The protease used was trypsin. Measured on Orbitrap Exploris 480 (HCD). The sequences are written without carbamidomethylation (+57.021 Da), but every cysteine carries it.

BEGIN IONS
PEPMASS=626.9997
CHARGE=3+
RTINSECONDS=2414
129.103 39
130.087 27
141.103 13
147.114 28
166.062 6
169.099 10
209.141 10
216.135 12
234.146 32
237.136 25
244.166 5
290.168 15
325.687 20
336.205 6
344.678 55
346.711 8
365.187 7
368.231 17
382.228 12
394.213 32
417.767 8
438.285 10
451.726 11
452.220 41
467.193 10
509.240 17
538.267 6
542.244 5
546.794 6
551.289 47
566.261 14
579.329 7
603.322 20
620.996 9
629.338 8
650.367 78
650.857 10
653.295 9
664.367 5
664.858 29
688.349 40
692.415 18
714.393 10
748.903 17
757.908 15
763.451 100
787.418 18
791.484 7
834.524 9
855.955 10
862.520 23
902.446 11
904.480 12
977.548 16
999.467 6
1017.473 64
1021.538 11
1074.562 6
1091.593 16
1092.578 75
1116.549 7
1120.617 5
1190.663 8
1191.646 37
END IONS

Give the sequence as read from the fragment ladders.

Taking the precursor at m/z 626.9997 with its charge of 3+, we get a neutral mass of 1877.977 Da.

y series (read from the C-terminus; start 19.018, water plus a proton):
y1 147.114: +128.096 = K
y2 234.146: +87.032 = S
y3 365.187: +131.041 = M
y4 452.220: +87.033 = S
y5 551.289: +99.069 = V
y6 688.349: +137.060 = H
y7 787.418: +99.069 = V
y8 902.446: +115.028 = D
y9 1017.473: +115.027 = perhaps D
y10 1116.549: +99.076 = V
From the final y ion to the full peptide (MH+): 762.44 = residues left unassigned

b ladder from the N-terminus, baseline proton = 1.007:
b2 169.099: +168.092 = a gap that fits A + P (order open)
b4 438.285: +269.186 = a gap that fits L/I + R (order open)
b6 650.367: +212.082 = a gap that fits D + P (order open)
b7 763.451: +113.084 = L/I
b8 862.520: +99.069 = V
b9 977.548: +115.028 = perhaps D
b10 1092.578: +115.030 = D
b11 1191.646: +99.068 = V

These singly charged ions give only part of the sequence: [168.092][269.186][212.082]LV[115.028]DVHVSMSK. L stands for leucine or isoleucine, which have the same mass.

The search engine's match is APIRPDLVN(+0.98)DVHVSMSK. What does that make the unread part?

168.092: AP, 168.090 by calculation
269.186: IR, 269.185 by calculation
212.082: PD, 212.080 by calculation
115.028: N(+0.98), 115.027 by calculation
Whole peptide: calculated 1877.967 Da, measured 1877.977.

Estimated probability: 90%
Peaks accounted for: y(1)-H2O = 129.103; y(1)-NH3 = 130.087; a(2) = 141.103; y(1) = 147.114; b(2) = 169.099; int VH-CO = 209.141; y(2)-H2O = 216.135; y(2) = 234.146; int VH = 237.136; b(6)(2+) = 325.687; int VHV = 336.205; y(6)(2+) = 344.678; y(3) = 365.187; b(7)(2+) = 382.228; y(7)(2+) = 394.213; b(4) = 438.285; y(8)(2+) = 451.726; y(4) = 452.220; int N(+0.98)DVH = 467.193; y(9)(2+) = 509.240; b(10)(2+) = 546.794; y(5) = 551.289; int PIRPD = 579.329; y(16)(3+) = 603.322; p-H2O(3+) = 620.996; b(6) = 650.367; b(12)(2+) = 664.858; y(6) = 688.349; int PIRPDL = 692.415; b(13)(2+) = 714.393; b(14)-H2O(2+) = 748.903; b(14)(2+) = 757.908; b(7) = 763.451; y(7) = 787.418; a(8) = 834.524; y(15)(2+) = 855.955; b(8) = 862.520; y(8) = 902.446; y(16)(2+) = 904.480; b(9) = 977.548; y(9)-H2O = 999.467; y(9) = 1017.473; b(10)-H2O = 1074.562; b(10) = 1092.578; y(10) = 1116.549; b(11) = 1191.646